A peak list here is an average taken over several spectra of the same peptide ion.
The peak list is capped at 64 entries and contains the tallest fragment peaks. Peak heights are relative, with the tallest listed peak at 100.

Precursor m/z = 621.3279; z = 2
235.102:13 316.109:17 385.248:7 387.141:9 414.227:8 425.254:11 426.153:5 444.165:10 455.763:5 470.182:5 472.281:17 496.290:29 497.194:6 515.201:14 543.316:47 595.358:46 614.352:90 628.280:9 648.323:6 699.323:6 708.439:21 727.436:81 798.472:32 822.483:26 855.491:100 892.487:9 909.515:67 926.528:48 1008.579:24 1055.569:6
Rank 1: ADEAGALAASLPR, probability 99%
Modified residues: none | Elemental formula: C52H88N16O19 | Residues whose order the peaks leave open: A1-D2, L11-R13
Assignments: [(316.11, "b3"), (385.25, "y3"), (387.14, "b4"), (426.15, "b5-H2O"), (444.17, "b5"), (472.28, "y4"), (497.19, "b6-H2O"), (515.20, "b6"), (543.32, "y5"), (614.35, "y6"), (628.28, "b7"), (699.32, "b8"), (727.44, "y7"), (798.47, "y8"), (855.49, "y9"), (926.53, "y10"), (1055.57, "y11")]

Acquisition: Sampled organism(s): Zea mays. Fragmentation technique: CID.